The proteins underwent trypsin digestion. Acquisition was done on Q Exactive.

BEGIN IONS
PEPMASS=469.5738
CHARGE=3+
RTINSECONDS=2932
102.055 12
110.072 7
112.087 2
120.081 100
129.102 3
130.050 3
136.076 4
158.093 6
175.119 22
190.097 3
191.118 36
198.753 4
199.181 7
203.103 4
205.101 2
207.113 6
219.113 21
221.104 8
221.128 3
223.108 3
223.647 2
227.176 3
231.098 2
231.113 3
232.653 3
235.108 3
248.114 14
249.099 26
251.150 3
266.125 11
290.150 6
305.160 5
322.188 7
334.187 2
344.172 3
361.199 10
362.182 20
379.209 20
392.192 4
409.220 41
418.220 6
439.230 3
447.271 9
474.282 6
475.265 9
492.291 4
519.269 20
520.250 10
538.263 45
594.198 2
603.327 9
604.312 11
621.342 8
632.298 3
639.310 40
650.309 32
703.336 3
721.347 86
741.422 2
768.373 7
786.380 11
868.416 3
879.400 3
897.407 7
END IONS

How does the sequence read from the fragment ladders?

Taking the precursor at m/z 469.5738 with its charge of 3+, we get a neutral mass of 1405.700 Da.

Reading the y ions from the C-terminus, with water plus a proton (19.018) as the start:
y1 175.119: +156.101 = R
y2 322.188: +147.069 = F
y3 409.220: +87.032 = S
y4 538.263: +129.043 = E
y5 639.310: +101.047 = T
y6 786.380: +147.070 = F
Difference between MH+ and the last y ion: 620.33 = an unresolved gap

b series | from N-terminus | start H+ (1.007):
b2 266.125: +265.118 = a mass that would fit H + Q
b3 379.209: +113.084 = L/I
b4 492.291: +113.082 = L/I
b5 621.342: +129.051 = E

Combined: {265.118}LLEFTESFR. These steps give only the mass of each gap. L is written for L/I.

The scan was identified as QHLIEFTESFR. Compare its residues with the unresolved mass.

265.118: QH, 265.117 by calculation
The peptide's calculated mass is 1405.699 Da.

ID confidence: almost certain
Fragment annotation: 102.055 = imm. E, 110.072 = imm. H, 112.087 = imm. R-NH3, 120.081 = imm. F, 158.093 = y1-NH3+, 175.119 = y1+, 199.181 = internal-LI-CO, 203.103 = internal-TE-CO, 207.113 = internal-SF-CO, 227.176 = internal-LI, 231.098 = internal-TE, 235.108 = internal-SF, 248.114 = b2-H2O+, 249.099 = b2-NH3+, 251.150 = internal-HL, 266.125 = b2+, 305.160 = y2-NH3+, 322.188 = y2+, 361.199 = b3-H2O+, 362.182 = b3-NH3+, 379.209 = b3+, 392.192 = y3-NH3+, 409.220 = y3+, 474.282 = b4-H2O+, 475.265 = b4-NH3+, 492.291 = b4+, 520.250 = y4-H2O+, 538.263 = y4+, 603.327 = b5-H2O+, 604.312 = b5-NH3+, 621.342 = b5+, 639.310 = y5+, 768.373 = y6-H2O+, 786.380 = y6+, 897.407 = y7-H2O+
Probable co-eluting peptide: AFAMTGWR/2 at m/z 470.23, with 219.113 = b2+, 290.150 = b3+, 418.220 = y3+, 519.269 = y4+, 650.309 = y5+, 721.347 = y6+, 868.416 = y7+